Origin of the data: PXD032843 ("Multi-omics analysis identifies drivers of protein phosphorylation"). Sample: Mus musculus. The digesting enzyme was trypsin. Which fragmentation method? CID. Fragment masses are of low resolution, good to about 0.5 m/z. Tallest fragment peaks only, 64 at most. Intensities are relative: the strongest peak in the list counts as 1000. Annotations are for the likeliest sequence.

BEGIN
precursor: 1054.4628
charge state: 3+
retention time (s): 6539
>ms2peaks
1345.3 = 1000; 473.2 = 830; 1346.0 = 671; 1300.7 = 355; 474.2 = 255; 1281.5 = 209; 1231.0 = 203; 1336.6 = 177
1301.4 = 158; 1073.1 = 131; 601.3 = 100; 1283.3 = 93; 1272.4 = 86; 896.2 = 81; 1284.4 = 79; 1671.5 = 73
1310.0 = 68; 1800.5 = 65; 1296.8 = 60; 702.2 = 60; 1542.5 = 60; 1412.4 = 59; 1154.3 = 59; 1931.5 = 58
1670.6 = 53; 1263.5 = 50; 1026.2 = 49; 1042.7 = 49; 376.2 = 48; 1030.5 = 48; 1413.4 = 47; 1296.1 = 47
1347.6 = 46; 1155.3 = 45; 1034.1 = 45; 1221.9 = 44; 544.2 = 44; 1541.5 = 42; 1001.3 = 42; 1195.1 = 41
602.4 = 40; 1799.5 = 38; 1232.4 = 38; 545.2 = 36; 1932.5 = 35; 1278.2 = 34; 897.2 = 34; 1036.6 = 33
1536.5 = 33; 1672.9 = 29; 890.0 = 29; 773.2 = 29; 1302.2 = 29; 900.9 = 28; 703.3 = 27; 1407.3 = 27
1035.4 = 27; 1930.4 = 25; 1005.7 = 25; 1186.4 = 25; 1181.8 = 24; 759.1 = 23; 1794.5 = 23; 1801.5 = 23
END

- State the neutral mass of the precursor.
  3160.367 Da, found by subtracting 1.00728 from the m/z and multiplying the difference by 3.

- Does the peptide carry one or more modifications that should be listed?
  Yes, this peptide carries a TMT 6/10/11-plex tag on the N-terminus, phosphorylation on S4 and a TMT 6/10/11-plex tag on K24.

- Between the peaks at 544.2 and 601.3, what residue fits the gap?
  The gap equals 57.1 and corresponds to glycine (G), which has a residue mass of 57.0.

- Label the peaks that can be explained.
  376.2 is y(1), 473.2 is y(2), 544.2 is y(3), 601.3 is y(4), 702.2 is y(5), 773.2 is y(6), 896.2 is b(6), 1154.3 is b(8), 1283.3 is b(9), 1412.4 is b(10), 1541.5 is b(11), 1670.6 is b(12), 1799.5 is b(13), 1930.4 is b(14), 1073.1 is b(16)^2, 1231.0 is b(19)^2, 1281.5 is b(20)^2, 1345.3 is b(22)^2, 1300.7 is b(21)-18^2, 1296.1 is b(22)-98^2, 1272.4 is b(20)-18^2 or b(20)-17^2, 474.2 is y(2) 13C, 602.4 is y(4) 13C, 703.3 is y(5) 13C, 897.2 is b(6) 13C, 1155.3 is b(8) 13C, 1284.4 is b(9) 13C, 1413.4 is b(10) 13C

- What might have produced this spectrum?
    (tmt)-GDLS(ph)DVEEEEEEEMDVDEATGAPK(tmt) - confident

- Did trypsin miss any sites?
  Zero.

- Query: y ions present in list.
  y1, y2, y3, y4, y5 and y6.